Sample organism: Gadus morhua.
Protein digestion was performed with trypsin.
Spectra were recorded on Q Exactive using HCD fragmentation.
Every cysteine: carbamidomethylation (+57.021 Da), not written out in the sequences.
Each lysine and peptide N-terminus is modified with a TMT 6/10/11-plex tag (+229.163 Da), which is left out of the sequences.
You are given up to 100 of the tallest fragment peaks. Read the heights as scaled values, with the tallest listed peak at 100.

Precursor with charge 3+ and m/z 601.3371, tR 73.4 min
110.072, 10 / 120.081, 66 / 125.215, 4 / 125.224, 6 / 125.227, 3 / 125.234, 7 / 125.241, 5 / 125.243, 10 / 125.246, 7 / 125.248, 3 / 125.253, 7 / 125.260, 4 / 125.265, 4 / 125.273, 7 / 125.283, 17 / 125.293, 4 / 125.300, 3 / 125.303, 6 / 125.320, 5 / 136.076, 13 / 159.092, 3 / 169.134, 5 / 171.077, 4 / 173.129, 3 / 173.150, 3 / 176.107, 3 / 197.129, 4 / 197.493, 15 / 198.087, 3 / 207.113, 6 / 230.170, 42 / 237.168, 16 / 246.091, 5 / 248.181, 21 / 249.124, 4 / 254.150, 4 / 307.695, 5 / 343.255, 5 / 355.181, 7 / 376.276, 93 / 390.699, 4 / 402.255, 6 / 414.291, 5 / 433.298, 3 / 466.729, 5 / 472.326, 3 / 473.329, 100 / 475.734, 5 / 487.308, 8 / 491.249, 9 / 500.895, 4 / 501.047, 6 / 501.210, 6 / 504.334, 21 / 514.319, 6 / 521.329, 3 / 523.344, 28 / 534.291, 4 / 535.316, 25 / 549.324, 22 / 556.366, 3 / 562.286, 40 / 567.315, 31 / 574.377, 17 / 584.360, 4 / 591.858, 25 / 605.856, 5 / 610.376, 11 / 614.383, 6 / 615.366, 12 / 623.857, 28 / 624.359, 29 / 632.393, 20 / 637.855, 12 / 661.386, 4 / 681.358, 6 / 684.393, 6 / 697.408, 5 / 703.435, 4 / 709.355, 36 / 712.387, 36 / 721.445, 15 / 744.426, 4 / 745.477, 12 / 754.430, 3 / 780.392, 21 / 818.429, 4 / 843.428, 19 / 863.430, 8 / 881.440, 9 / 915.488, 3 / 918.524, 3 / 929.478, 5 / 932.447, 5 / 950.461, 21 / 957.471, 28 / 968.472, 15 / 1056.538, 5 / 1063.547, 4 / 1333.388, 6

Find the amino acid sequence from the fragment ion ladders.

From precursor m/z 601.3371 and charge 3+, the neutral mass comes to 1800.989 Da.

In the y series, reading runs from the C-terminus and begins at water plus a proton (19.018):
y1 376.276: +357.258 = K(+229.16)
y2 473.329: +97.053 = P
y3 574.377: +101.048 = T
y4 721.445: +147.068 = F
Last y ion to MH+: 1080.55 = a gap (residues unknown)

b ladder (N-terminus first), start = proton (1.007):
b2 491.249: +490.242 = a gap that could be C(+57.02) + T, or M(+15.99) + N, after taking off the terminal +229.16
b3 562.286: +71.037 = A
b4 709.355: +147.069 = F
b5 780.392: +71.037 = A
b6 881.440: +101.048 = T
b7 968.472: +87.032 = S

Between the cleavages of b 968.472 and y 721.445, by the precursor mass: 113.09 = L/I

Sequence with mass gaps: [gap 490.242]AFATSLFTPK. Leu and Ile weigh the same, so both are written L.

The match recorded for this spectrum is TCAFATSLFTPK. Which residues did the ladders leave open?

490.242 = (+229.16)-TC(+57.02) (calculated 490.241)
Its calculated mass is 1800.985 Da, and the precursor gives 1800.989.

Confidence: 0.99
What each peak is:
y1 376.276
y2 473.329
y2++ 237.168
y3 574.377
y4 721.445
b2 491.249
b3 562.286
b4 709.355
b5 780.392
b6 881.440
b7 968.472
y3-H2O 556.366
y4-H2O 703.435
b6-H2O 863.430
b7-H2O 950.461
b8-H2O 1063.547
a3 534.291
a4 681.358
Imm-F 120.081
whole tag 230.170